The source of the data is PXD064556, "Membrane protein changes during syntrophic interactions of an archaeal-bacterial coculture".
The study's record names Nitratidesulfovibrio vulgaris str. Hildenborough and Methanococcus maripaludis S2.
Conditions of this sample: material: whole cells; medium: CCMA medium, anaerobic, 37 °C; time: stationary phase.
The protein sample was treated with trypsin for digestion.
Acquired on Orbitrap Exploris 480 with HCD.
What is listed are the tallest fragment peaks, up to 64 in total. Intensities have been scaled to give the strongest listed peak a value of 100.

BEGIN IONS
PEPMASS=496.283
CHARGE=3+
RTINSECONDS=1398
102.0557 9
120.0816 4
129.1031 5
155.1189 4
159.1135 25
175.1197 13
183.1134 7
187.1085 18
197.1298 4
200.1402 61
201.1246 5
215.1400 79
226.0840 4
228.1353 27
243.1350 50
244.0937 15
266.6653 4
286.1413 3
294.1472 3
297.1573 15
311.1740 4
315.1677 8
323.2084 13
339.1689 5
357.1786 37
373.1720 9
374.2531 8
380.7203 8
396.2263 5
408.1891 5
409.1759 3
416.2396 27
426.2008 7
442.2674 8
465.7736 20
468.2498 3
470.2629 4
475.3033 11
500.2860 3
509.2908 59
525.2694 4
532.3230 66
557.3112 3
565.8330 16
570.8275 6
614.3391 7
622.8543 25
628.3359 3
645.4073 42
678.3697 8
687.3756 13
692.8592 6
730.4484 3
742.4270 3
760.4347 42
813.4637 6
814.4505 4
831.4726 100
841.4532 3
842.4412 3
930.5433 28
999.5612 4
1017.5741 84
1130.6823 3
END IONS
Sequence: LENISVADLGTAKR
Reliability: 0.99
Formula: C63H111N19O22 | Share of listed intensity explained: 92% | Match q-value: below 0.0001 | Protein match: Chaperonin GroEL (groEL, Q72AL6) | Organism: Nitratidesulfovibrio vulgaris
Peaks accounted for: imm. E (102.06), internal SV-CO (159.11), y1 (175.12), internal IS-H2O (183.11), internal SV (187.11), internal AK (200.14), internal IS (201.12), a2 (215.14), internal EN-H2O (226.08), internal NI (228.14), b2 (243.14), internal EN (244.09), y5(2+) (266.67), internal VAD (286.14), internal NIS-H2O (297.16), internal NIS (315.17), y6(2+) (323.21), b3-H2O (339.17), b3 (357.18), internal SVAD (373.17), y3 (374.25), y7(2+) (380.72), y8(2+) (416.24), a4 (442.27), y9(2+) (465.77), b4 (470.26), y4 (475.30), y10-H2O(2+) (500.29), y10(2+) (509.29), y5 (532.32), y11(2+) (565.83), y12-NH3(2+) (614.34), y12(2+) (622.85), y6 (645.41), y13-H2O(2+) (678.37), y13(2+) (687.38), y7-H2O (742.43), y7 (760.43), y8-H2O (813.46), y8-NH3 (814.45), y8 (831.47), y9 (930.54), y10-H2O (999.56), y10 (1017.57)